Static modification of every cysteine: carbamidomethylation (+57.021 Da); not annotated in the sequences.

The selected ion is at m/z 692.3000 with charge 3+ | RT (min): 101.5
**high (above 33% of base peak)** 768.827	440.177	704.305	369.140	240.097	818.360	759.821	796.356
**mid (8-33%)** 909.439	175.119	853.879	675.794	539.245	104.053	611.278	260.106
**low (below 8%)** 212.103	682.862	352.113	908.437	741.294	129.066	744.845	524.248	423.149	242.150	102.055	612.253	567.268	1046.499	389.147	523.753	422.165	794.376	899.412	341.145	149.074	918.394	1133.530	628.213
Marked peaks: Imm-E at 102.06, y1 at 175.12, a2 at 212.10, b2 at 240.10, a3 at 341.15, b3-NH3 at 352.11, b3 at 369.14, b4-H2O at 422.17, b4-NH3 at 423.15, b4 at 440.18, y9²⁺ at 523.75, y4 at 524.25, b5 at 539.25, y10²⁺ at 567.27, y5 at 611.28, y12²⁺ at 675.79, y13²⁺ at 704.31, y14-H2O²⁺ at 759.82, y14²⁺ at 768.83, y7 at 796.36, y15²⁺ at 818.36, y16²⁺ at 853.88, y8 at 909.44, y17²⁺ at 918.39, y9 at 1046.50, y10 at 1133.53
What it could be:
1. [Gln->pyro-Glu]-QQEAVEGGCSHLGQSYADR	confident, 99%
PTMs: cyclisation to pyroglutamate on the N-terminus
Mass error: -1.4 ppm
Intensity explained: 88%
Cleavages seen: 13 of 18
Protein: Collagen alpha-1(III) chain (COL3A1, P02461)
Protein's organism: Homo sapiens
Measured neutral mass: 2073.878 Da
Stretches of unproven order: Q1-Q2, G8-C9, G13-Q14, Y16-D18

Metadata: The sample under study is from Homo sapiens. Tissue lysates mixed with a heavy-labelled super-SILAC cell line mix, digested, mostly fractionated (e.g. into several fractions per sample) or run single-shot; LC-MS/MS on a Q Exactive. Fragmentation mode: HCD.